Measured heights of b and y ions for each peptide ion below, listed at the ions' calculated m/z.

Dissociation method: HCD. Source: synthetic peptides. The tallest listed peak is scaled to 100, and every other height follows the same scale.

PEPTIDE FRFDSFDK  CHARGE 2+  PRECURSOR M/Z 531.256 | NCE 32
915.400[100.00] (b7)
147.113[79.00] (y1)
566.272[72.02] (b4)
262.140[62.01] (y2)
653.304[48.00] (b5)
800.373[37.99] (b6)
496.240[35.01] (y4)
758.336[13.00] (y6)
304.177[12.00] (b2)
409.208[7.00] (y3)
327.156[3.00] (b5²⁺)
451.245[3.00] (b3)
611.267[3.00] (y5)
457.722[2.00] (y7²⁺)
458.203[2.00] (b7²⁺)

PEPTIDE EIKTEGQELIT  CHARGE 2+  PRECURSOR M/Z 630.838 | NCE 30
915.442[100.00] (b8)
1028.526[71.00] (b9)
233.150[56.01] (y2)
458.225[38.99] (b8²⁺)
120.066[24.00] (y1)
243.134[18.99] (b2)
1018.542[18.01] (y9)
514.767[12.00] (b9²⁺)
601.319[9.00] (b5)
371.229[6.00] (b3)
472.277[6.00] (b4)
393.703[5.00] (b7²⁺)
1141.610[5.00] (b10)
346.234[2.00] (y3)

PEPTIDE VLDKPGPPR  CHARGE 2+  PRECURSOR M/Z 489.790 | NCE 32
523.299[100.00] (y5)
766.421[28.00] (y7)
175.119[15.00] (y1)
651.394[11.00] (y6)
326.200[9.00] (y6²⁺)
426.246[8.00] (y4)
440.256[8.00] (y8²⁺)
213.160[7.00] (b2)
328.187[5.00] (b3)
383.714[5.00] (y7²⁺)
879.505[5.00] (y8)
262.153[4.00] (y5²⁺)
369.224[3.00] (y3)
272.172[2.00] (y2)

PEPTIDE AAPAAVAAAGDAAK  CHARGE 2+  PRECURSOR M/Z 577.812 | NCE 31
506.775[100.00] (y12²⁺)
240.134[40.99] (b3)
674.347[36.01] (y8)
844.452[21.00] (y10)
603.310[18.99] (y7)
773.415[18.01] (y9)
382.208[13.00] (b5)
311.171[11.00] (b4)
532.273[11.00] (y6)
481.277[10.00] (b6)
461.235[9.00] (y5)
915.489[9.00] (y11)
143.081[5.00] (b2)
289.187[5.00] (y3)
1012.542[5.00] (y12)
552.314[4.00] (b7)
147.113[3.00] (y1)
218.150[3.00] (y2)
404.214[2.00] (y4)
542.293[2.00] (y13²⁺)
623.351[1.00] (b8)

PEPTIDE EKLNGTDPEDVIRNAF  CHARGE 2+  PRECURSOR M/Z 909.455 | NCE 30
1060.542[100.00] (y9)
371.229[31.01] (b3)
758.368[25.00] (b7)
719.420[21.00] (y6)
1333.638[18.01] (y12)
1447.681[16.00] (y13)
1175.569[15.00] (y10)
507.267[14.00] (y4)
258.145[12.00] (b2)
620.352[10.00] (y5)
834.447[9.00] (y7)
1276.617[7.00] (y11)
1560.765[7.00] (y14)
826.916[6.00] (b15²⁺)
485.272[5.00] (b4)
844.934[5.00] (y15²⁺)
1099.490[4.00] (b10)
542.293[3.00] (b5)
643.341[3.00] (b6)
791.397[3.00] (b14²⁺)
166.086[2.00] (y1)
351.166[2.00] (y3)
724.344[2.00] (y13²⁺)
734.376[2.00] (b13²⁺)
963.489[2.00] (y8)
530.775[1.00] (y9²⁺)

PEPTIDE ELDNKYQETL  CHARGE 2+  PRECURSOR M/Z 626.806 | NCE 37
233.150[100.00] (y2)
132.102[88.87] (y1)
763.362[26.66] (b6)
1010.479[13.33] (y8)
781.409[11.11] (y6)
891.421[8.89] (b7)
895.452[6.67] (y7)
1020.463[6.67] (b8)